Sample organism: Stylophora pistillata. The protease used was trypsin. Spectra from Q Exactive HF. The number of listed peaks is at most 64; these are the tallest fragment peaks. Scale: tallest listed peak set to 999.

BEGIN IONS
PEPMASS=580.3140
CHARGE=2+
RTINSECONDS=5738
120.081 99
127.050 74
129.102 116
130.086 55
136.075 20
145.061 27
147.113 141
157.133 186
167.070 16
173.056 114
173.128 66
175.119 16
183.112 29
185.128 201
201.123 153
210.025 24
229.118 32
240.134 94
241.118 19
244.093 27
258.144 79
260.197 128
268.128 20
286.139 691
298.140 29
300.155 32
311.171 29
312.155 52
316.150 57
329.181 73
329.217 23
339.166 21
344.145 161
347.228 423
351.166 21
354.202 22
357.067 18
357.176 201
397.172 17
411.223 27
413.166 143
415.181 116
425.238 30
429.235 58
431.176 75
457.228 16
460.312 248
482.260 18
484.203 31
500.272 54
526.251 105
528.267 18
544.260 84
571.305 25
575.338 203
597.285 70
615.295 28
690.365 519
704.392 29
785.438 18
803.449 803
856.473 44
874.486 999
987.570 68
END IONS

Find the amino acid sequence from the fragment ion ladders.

With m/z 580.3140 and charge 2+, the precursor has a neutral mass of 1158.613 Da.

y ions, from the C-terminus, starting at water plus a proton (19.018):
y1 147.113: +128.095 = K
y2 260.197: +113.084 = L/I
y3 347.228: +87.031 = S
y4 460.312: +113.084 = L/I
y5 575.338: +115.026 = D
y6 690.365: +115.027 = D
y7 803.449: +113.084 = L/I
y8 874.486: +71.037 = A
y9 987.570: +113.084 = L/I
MH+ minus the last y ion: 172.05 = tentatively D + G, order unknown

b series | from N-terminus | start H+ (1.007):
b2 173.056: +172.049 = tentatively D + G, order unknown
b3 286.139: +113.083 = L/I
b4 357.176: +71.037 = A

Result: [gap 172.049]LALDDLSLK, incomplete where a mass is shown. I and L are not distinguished.

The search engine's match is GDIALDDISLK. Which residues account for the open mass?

172.049 = GD (calculated 172.048)
The whole peptide comes to 1158.613 Da, against 1158.613 measured.

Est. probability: 99%
Fragment ions:
y1-H2O	129.102
y1-NH3	130.086
a2	145.061
y1	147.113
internal IA-CO	157.133
b2	173.056
internal IS-CO	173.128
internal IS-H2O	183.112
internal IA	185.128
internal IS	201.123
internal DI	229.118
a3	258.144
y2	260.197
b3-H2O	268.128
b3	286.139
internal DIS-H2O	298.140
internal DIA	300.155
internal DIS	316.150
a4	329.181
y3-H2O	329.217
b4-H2O	339.166
internal LDD	344.145
y3	347.228
b4	357.176
internal ALDD	415.181
y8-NH3++	429.235
internal DDIS	431.176
internal LDDI	457.228
y4	460.312
precursor-H2O++	571.305
y5	575.338
y6	690.365
y7-H2O	785.438
y7	803.449
y8-H2O	856.473
y8	874.486
y9	987.570